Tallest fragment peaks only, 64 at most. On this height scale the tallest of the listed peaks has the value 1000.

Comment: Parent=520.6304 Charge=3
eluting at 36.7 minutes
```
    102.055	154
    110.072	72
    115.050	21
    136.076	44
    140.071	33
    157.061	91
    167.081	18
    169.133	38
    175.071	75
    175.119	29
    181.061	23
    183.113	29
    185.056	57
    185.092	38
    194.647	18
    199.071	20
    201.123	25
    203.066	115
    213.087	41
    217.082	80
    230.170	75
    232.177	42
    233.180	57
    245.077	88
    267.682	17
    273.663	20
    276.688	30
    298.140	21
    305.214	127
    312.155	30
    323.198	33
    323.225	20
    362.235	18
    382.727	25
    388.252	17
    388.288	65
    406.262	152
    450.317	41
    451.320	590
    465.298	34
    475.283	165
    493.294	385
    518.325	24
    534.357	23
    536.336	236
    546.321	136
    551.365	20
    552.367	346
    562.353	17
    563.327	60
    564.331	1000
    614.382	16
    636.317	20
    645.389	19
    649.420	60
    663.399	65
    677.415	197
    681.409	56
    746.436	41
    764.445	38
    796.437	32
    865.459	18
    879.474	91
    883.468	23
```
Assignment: (tmtpro)-TSALSDETK(tmtpro) [confident, 99%]
Calculated monoisotopic mass: 1558.8699 Da; Intensity explained: 80%; Backbone bonds with an ion: 8 of 8; Source protein: DNA-dependent protein kinase catalytic subunit (PRKDC, P78527); Protein positions: 802-810; Species: Homo sapiens
Peaks accounted for: 102.055 is imm. E; 175.071 is int. SD-CO; 183.113 is int. LS-H2O; 185.056 is int. SD-H2O; 201.123 is int. LS; 203.066 is int. SD; 217.082 is int. DE-CO; 245.077 is int. DE; 267.682 is y2-H2O++; 276.688 is y2++; 305.214 is intact tag; 406.262 is b1; 451.320 is y1; 465.298 is a2; 475.283 is b2-H2O; 493.294 is b2; 534.357 is y2-H2O; 536.336 is a3; 546.321 is b3-H2O; 552.367 is y2; 564.331 is b3; 649.420 is a4; 663.399 is y3-H2O; 677.415 is b4; 681.409 is y3; 746.436 is b5-H2O; 764.445 is b5; 796.437 is y4; 865.459 is y5-H2O; 879.474 is b6; 883.468 is y5

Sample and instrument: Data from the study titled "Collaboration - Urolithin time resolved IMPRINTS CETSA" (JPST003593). Material from Homo sapiens was analysed. Experimental condition: strain: HEK293; material: cells; fraction: 8. The sample was digested using trypsin. The instrument in this experiment was Q Exactive; ions were fragmented by HCD.